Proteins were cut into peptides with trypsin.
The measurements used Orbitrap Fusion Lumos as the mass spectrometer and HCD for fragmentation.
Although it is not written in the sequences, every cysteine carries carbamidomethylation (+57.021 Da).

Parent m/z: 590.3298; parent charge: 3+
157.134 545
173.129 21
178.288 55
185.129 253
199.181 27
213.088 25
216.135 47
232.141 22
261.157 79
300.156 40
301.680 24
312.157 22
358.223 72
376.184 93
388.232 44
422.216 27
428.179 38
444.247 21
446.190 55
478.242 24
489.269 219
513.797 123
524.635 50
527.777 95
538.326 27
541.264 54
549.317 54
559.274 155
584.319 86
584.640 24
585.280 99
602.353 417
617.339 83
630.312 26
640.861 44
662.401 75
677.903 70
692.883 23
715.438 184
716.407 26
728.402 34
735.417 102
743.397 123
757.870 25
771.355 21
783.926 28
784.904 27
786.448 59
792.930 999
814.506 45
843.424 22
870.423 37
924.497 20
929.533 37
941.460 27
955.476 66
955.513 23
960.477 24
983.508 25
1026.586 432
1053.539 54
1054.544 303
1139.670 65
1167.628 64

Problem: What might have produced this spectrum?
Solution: AIDDSKIPDVILIDGGK (prob. 99%)

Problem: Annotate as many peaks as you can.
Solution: 157.134 -> a2; 185.129 -> b2; 213.088 -> int. PD; 216.135 -> int. SK; 261.157 -> y3; 300.156 -> b3; 301.680 -> y6 2+; 312.157 -> int. PDV; 358.223 -> y7 2+; 376.184 -> y4; 444.247 -> int. DSKI; 446.190 -> int. DDSK; 478.242 -> b9 2+; 489.269 -> y5; 513.797 -> y10 2+; 527.777 -> b10 2+; 538.326 -> int. PDVIL; 584.319 -> b11 2+; 602.353 -> y6; 630.312 -> b6; 640.861 -> b12 2+; 677.903 -> y13 2+; 715.438 -> y7; 735.417 -> y14 2+; 743.397 -> b7; 783.926 -> y15-H2O 2+; 792.930 -> y15 2+; 814.506 -> y8; 929.533 -> y9; 955.476 -> b9; 1026.586 -> y10; 1054.544 -> b10; 1139.670 -> y11; 1167.628 -> b11